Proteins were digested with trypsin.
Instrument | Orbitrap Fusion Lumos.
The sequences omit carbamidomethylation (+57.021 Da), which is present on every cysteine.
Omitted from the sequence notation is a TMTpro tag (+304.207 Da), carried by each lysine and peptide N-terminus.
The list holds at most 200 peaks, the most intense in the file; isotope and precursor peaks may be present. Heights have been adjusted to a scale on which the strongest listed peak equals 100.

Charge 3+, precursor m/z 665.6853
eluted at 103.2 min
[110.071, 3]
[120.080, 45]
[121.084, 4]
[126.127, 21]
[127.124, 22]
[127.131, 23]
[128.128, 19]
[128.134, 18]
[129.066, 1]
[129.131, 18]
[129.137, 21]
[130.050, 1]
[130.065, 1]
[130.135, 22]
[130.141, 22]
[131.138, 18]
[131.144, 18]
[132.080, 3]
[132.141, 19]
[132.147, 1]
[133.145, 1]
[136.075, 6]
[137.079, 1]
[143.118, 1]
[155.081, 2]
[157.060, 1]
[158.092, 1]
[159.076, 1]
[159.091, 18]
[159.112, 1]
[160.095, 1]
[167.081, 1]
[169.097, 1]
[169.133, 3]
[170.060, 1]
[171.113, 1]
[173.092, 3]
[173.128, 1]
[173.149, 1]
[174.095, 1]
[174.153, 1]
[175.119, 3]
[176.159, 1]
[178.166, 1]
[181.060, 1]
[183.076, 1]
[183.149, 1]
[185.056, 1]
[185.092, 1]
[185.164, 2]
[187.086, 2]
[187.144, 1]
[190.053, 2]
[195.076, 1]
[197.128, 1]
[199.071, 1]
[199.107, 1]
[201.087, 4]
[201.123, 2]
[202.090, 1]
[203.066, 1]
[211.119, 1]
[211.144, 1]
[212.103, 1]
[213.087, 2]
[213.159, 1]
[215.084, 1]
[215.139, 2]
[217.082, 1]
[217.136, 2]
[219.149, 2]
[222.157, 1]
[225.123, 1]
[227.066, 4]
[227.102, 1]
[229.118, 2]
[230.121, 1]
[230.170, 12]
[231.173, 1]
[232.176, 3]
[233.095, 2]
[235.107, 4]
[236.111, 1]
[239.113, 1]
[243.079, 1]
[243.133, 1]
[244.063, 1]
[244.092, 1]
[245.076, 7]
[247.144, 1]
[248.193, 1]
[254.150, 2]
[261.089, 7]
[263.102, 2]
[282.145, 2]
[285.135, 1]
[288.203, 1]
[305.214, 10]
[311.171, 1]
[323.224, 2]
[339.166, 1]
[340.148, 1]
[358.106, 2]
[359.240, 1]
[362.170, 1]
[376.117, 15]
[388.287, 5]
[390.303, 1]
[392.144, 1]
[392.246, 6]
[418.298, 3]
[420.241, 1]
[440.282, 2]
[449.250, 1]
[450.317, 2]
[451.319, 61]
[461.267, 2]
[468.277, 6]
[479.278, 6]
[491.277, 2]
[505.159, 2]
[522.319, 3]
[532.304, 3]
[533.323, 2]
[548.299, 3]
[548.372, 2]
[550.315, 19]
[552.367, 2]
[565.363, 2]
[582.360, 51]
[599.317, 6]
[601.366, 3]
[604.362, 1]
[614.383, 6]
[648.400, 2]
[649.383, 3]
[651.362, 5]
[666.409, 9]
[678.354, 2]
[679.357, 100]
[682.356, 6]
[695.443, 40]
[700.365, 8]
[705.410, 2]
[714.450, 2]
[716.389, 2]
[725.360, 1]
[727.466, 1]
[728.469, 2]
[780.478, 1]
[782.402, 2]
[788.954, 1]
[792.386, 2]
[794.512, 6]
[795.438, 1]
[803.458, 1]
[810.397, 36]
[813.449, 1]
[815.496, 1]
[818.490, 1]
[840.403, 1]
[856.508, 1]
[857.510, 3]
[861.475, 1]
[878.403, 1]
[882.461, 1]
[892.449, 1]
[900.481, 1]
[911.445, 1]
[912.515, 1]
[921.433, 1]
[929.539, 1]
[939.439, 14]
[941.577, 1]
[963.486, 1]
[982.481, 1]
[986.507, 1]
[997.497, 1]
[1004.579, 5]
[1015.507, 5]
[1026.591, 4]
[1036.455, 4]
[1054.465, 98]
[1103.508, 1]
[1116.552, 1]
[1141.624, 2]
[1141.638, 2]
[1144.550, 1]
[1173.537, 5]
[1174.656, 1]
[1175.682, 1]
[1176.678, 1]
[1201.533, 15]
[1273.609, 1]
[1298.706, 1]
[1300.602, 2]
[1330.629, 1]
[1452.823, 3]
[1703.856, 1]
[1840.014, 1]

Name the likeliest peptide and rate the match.
- SSAEMEDFVLMK	99%

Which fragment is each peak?
451.32 [y1], 582.36 [y2], 695.44 [y3], 794.51 [y4], 941.58 [y5], 392.25 [b1], 479.28 [b2], 550.32 [b3], 679.36 [b4], 810.40 [b5], 939.44 [b6], 1054.47 [b7], 1201.53 [b8], 1300.60 [b9], 461.27 [b2-H2O], 532.30 [b3-H2O], 792.39 [b5-H2O], 921.43 [b6-H2O], 1036.46 [b7-H2O], 522.32 [a3], 651.36 [a4], 782.40 [a5], 911.45 [a6], 1173.54 [a8], 159.08 [int. SA], 173.09 [int. AE-CO], 183.08 [int. AE-H2O], 185.16 [int. VL-CO], 201.09 [int. AE], 213.16 [int. VL], 217.08 [int. ED-CO], 219.15 [int. FV-CO], 227.07 [int. ED-H2O], 233.10 [int. EM-CO], 235.11 [int. DF-CO], 243.08 [int. EM-H2O], 245.08 [int. ED], 247.14 [int. FV], 261.09 [int. EM], 263.10 [int. DF], 358.11 [int. MED-H2O], 362.17 [int. DFV], 376.12 [int. MED], 392.14 [int. EDF], 505.16 [int. EMED], 120.08 [F immonium], 305.21 [intact tag], 126.13 [tag reporter], 127.12 [tag reporter], 127.13 [tag reporter], 128.13 [tag reporter], 128.13 [tag reporter], 129.13 [tag reporter], 129.14 [tag reporter], 130.14 [tag reporter], 130.14 [tag reporter], 131.14 [tag reporter], 131.14 [tag reporter], 132.14 [tag reporter], 132.15 [tag reporter], 133.15 [tag reporter], 121.08 [F immonium+i], 174.10 [int. AE-CO+i], 202.09 [int. AE+i], 236.11 [int. DF-CO+i]

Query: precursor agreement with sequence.
The mass error is -0.5 ppm, as the calculated m/z is 665.6856.

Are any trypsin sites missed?
Missed sites: 0.

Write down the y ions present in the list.
y1, y2, y3, y4 and y5.